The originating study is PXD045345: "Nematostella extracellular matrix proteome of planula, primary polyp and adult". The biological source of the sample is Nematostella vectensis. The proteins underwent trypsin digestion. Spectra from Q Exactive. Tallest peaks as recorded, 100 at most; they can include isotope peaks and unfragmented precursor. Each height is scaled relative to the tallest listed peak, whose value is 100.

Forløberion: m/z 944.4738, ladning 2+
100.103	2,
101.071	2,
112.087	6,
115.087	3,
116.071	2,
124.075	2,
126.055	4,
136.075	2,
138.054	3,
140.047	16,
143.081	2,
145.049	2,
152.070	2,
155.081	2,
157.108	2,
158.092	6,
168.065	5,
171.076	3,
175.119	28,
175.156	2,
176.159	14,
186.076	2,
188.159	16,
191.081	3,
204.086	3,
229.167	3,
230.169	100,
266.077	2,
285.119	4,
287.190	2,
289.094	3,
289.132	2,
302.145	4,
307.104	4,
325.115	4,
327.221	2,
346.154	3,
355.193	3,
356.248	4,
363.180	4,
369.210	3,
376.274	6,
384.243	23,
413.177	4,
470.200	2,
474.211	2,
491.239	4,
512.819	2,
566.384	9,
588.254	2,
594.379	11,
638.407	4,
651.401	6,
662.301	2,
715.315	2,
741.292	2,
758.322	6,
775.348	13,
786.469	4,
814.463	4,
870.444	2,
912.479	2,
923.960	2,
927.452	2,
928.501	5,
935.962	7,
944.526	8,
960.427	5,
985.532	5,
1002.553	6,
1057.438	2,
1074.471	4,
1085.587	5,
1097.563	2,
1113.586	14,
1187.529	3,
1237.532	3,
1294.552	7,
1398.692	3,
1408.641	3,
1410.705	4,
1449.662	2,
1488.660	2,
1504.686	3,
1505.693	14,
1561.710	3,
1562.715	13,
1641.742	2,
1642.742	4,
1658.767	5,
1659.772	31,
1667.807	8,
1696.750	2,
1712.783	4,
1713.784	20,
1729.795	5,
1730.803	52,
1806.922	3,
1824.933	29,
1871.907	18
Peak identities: [(101.071, "Imm-Q"), (112.087, "Imm-R-NH3"), (136.075, "Imm-Y"), (157.108, "y1-H2O"), (158.092, "y1-NH3"), (175.119, "y1"), (230.169, "cleaved tag"), (285.119, "internal P[Oxidation]GN"), (289.132, "y2-NH3"), (327.221, "b1"), (346.154, "y3-NH3"), (356.248, "a2"), (363.180, "y3"), (384.243, "b2"), (413.177, "internal NGQP[Oxidation]"), (470.200, "internal P[Oxidation]GNQG"), (474.211, "y4-NH3"), (491.239, "y4"), (566.384, "a4"), (588.254, "y5-NH3"), (594.379, "b4"), (651.401, "b5"), (662.301, "y6"), (758.322, "y7-NH3"), (775.348, "y7"), (786.469, "a6"), (814.463, "b6"), (928.501, "b7"), (935.962, "parent-NH3(2+)"), (960.427, "y9"), (985.532, "b8"), (1057.438, "y10-NH3"), (1074.471, "y10"), (1085.587, "a9"), (1113.586, "b9"), (1237.532, "y11"), (1294.552, "y12"), (1504.686, "y14"), (1561.710, "y15")]
Candidate sequences:
1) [TMT6plex]-PGPLGYNGQP[Oxidation]GNQGMR 0.99
Modified residues: a TMT 6/10/11-plex tag on the N-terminus and oxidation on P10 | Calculated mass: 1886.9260 Da | Error: +3.7 ppm | Cleavages seen: 12 of 15 | Organism: Nematostella vectensis | Observed mass: 1886.933 Da